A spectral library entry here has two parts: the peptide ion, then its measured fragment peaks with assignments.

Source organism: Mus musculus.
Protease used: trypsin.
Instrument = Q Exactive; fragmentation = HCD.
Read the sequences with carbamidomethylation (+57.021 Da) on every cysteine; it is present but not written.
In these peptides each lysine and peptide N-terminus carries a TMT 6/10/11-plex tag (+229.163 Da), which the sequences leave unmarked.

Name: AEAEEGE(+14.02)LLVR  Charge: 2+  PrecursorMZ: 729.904
1303.68[0.353]
1302.68[0.272]
1301.68[0.242]
1300.68[0.076]
1286.66[0.076]
1285.66[0.067]
1284.65[0.066]
1283.65[0.037]
1230.64[0.083]
1229.64[0.054]
1185.62[0.053] <b(9)>
1158.60[0.078] <y(10)>
1140.60[0.027] <y(10)-H2O>
1072.54[0.215] <b(8)>
1044.54[0.024] <a(8)>
1029.56[0.156] <y(9)>
959.45[0.562] <b(7)>
958.53[0.063] <y(8)>
942.45[0.025]
931.46[0.114] <a(7)>
853.45[0.029]
829.48[0.156] <y(7)>
816.39[0.502] <b(6)>
798.38[0.024] <b(6)-H2O>
786.42[0.028]
759.37[0.171] <b(5)>
732.38[0.031]
721.40[0.037] <precursor-NH3++>
700.44[0.310] <y(6)>
630.33[0.240] <b(4)>
602.34[0.082] <a(4)>
568.32[0.027]
501.29[0.167] <b(3)>
500.36[0.043] <y(4)>
480.23[0.037]
473.29[0.062] <a(3)>
469.25[0.067]
441.16[0.027]
430.25[0.366] <b(2)>
425.20[0.029]
408.70[0.024]
402.26[0.175] <a(2)>
393.16[0.053]
387.27[0.064] <y(3)>
380.19[0.025]
376.28[0.095]
370.25[0.068] <y(3)-NH3>
348.17[0.024]
348.13[0.056]
332.19[0.052]
330.13[0.038] <int(EAE)>
322.16[0.098]
316.12[0.029] <int(EEG)>
314.17[0.088] <int(GE(+14.02)L)>
312.12[0.058] <int(EAE-H2O)>
305.13[0.054]
301.21[0.345] <b(1)>
274.19[0.071] <y(2)>
273.21[0.245] <a(1)>
272.12[0.041]
260.11[0.046]
257.16[0.131] <y(2)-NH3>
252.11[0.072]
248.18[0.026]
241.08[0.032]
237.13[0.028]
235.14[0.072]
230.17[1.000] <intact tag>
230.09[0.360]
227.18[0.035] <int(LL)>
213.16[0.049] <int(LV)>
202.10[0.087]
201.09[0.090] <int(EA)>
199.18[0.029] <int(LL-CO)>
188.16[0.124]
187.09[0.693]
186.15[0.069]
185.17[0.093] <int(LV-CO)>
185.07[0.044]
176.16[0.071]
175.16[0.030]
175.12[0.846] <y(1)>
173.15[0.029]
173.09[0.029] <int(EA-CO)>
170.06[0.053]
169.08[0.057]
159.09[0.262]
158.09[0.169] <y(1)-NH3>
157.11[0.050] <y(1)-H2O>
147.11[0.027]
142.10[0.115]
141.07[0.035]
136.08[0.204]
132.08[0.042]
120.08[0.026]
116.07[0.370]
115.09[0.055]
112.09[0.068] <immonium R-NH3>
110.07[0.138]
102.06[0.049] <immonium E>
Confidence: 0.90

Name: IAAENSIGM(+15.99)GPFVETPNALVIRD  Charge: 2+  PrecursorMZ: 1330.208
2066.57[0.016]
2009.58[0.017]
1671.51[0.016]
1667.85[0.019]
1528.82[0.021]
1527.80[0.019]
1470.79[0.016] <y(13)>
1468.78[0.017]
1398.75[0.018]
1363.77[0.022]
1350.02[0.017]
1299.21[0.026]
1298.19[0.024]
1241.69[0.016]
1176.69[0.064]
1158.21[0.018]
1128.59[0.017]
1127.61[0.025] <y(10)>
1125.62[0.018] <b(10)-CH4SO>
1098.63[0.022]
1068.58[0.017] <b(9)-CH4SO>
1051.56[0.015]
1040.61[0.015]
1012.89[0.016]
998.56[0.065] <y(9)>
987.56[0.015]
985.56[0.081] <b(8)>
960.57[0.022]
928.53[0.046] <b(7)>
909.52[0.059]
905.02[0.023]
900.53[0.095]
897.52[0.099] <y(8)>
883.53[0.020]
867.54[0.024]
866.51[0.017]
866.17[0.016]
815.45[0.146] <b(6)>
797.44[0.043] <b(6)-H2O>
787.45[0.070] <a(6)>
785.46[0.022]
785.13[0.088]
784.80[0.023]
753.45[0.018]
743.41[0.050]
728.41[0.105] <b(5)>
700.42[0.023] <a(5)>
614.37[0.136] <b(4)>
588.33[0.047]
586.38[0.053] <a(4)>
568.40[0.018]
544.33[0.019]
502.30[0.025] <y(4)>
495.29[0.016] <int(PNALV)>
485.33[0.184] <b(3)>
434.26[0.048]
414.29[0.295] <b(2)>
396.23[0.015] <int(PNAL)>
386.30[0.061] <a(2)>
377.24[0.023]
376.28[0.025]
349.24[0.029]
349.12[0.017]
348.16[0.014]
346.20[0.106]
343.25[0.335] <b(1)>
342.27[0.015]
315.26[0.266] <a(1)>
313.25[0.015]
310.14[0.019]
290.14[0.019] <y(2)>
283.14[0.077] <int(PNA)>
270.19[0.017]
247.13[0.233]
246.18[0.047]
235.08[0.027]
230.17[1.000] <intact tag>
229.17[0.017]
229.12[0.021]
217.13[0.019]
213.16[0.016]
213.09[0.018]
212.10[0.066]
211.14[0.023]
211.11[0.049]
202.08[0.024]
201.12[0.017]
197.13[0.015]
188.16[0.078]
186.15[0.063]
185.17[0.046]
184.10[0.145]
183.15[0.015]
176.16[0.045]
175.16[0.017]
173.15[0.020]
169.13[0.016]
167.08[0.022]
120.08[0.020] <immonium F>
110.07[0.020]
Confidence: 0.98